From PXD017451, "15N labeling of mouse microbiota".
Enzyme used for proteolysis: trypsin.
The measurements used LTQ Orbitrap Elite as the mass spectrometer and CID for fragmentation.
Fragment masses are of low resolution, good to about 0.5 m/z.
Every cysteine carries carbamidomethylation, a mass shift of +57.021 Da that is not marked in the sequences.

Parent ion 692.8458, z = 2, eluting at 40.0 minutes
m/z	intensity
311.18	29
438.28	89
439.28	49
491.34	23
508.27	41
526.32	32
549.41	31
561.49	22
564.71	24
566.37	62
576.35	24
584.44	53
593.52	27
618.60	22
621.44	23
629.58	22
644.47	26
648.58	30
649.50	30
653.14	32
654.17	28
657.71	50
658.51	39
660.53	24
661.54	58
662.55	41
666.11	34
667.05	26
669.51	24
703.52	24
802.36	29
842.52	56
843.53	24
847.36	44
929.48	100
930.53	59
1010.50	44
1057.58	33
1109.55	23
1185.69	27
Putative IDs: {"QAQQSYLQGFSK": "99%"}
Mods: none | Elemental formula: C61H93N17O20 | Monoisotopic mass: 1383.6783 Da | Mass error: -0.9 ppm | Explained intensity: 38% | Precursor neutral mass: 1383.677 Da | Specificity: one end was not made by the enzyme
Peak annotations: {"y8": 929.48, "y4": 438.28, "y5": 566.37, "y8 13C": 930.53, "y7": 842.52, "y9": 1057.58, "b5-NH3": 526.32, "b3-NH3": 311.18, "b7-NH3": 802.36, "y10": 1185.69, "y10 2+": 593.52, "y7 13C": 843.53}